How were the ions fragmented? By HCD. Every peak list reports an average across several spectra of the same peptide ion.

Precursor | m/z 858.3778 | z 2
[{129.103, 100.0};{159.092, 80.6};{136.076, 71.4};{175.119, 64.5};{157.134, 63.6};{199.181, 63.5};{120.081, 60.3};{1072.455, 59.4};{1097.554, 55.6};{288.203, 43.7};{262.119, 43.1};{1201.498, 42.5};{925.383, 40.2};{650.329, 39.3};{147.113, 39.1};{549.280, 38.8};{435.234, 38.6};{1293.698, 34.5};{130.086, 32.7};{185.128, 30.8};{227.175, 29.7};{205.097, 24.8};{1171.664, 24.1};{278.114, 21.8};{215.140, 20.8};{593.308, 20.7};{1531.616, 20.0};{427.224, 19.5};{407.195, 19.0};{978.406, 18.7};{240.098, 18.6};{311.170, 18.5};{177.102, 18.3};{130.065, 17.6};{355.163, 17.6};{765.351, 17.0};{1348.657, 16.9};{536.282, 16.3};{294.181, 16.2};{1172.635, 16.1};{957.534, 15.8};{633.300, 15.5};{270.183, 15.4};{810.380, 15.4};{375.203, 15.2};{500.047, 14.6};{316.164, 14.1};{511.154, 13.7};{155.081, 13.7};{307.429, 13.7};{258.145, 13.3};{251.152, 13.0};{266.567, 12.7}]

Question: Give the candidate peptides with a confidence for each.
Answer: AISGWEFC(cam)DNTPYR
Confidence: near certain
Runners-up: none

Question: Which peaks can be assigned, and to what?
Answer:
| m/z | ion |
|---|---|
| 120.081 | immonium F |
| 136.076 | immonium Y |
| 157.134 | a2 |
| 159.092 | immonium W |
| 175.119 | y1 |
| 185.128 | b2 |
| 258.145 | internal ISG |
| 311.170 | b4-H2O |
| 435.234 | y3 |
| 536.282 | y4 |
| 633.300 | y5-NH3 |
| 650.329 | y5 |
| 765.351 | y6 |
| 925.383 | y7 |
| 1072.455 | y8 |
| 1201.498 | y9 |
| 1531.616 | y12 |

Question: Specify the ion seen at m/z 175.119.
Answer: Ion y1 is the peak at m/z 175.119: the last residue (R), charge 1+.

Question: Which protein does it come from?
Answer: Fructoselysine 6-phosphate deglycase (frlB, P0AC00), residues 76 to 89.

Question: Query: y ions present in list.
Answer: y1, y3, y4, y5, y6, y7, y8, y9 and y12.

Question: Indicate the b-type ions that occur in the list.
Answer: b2.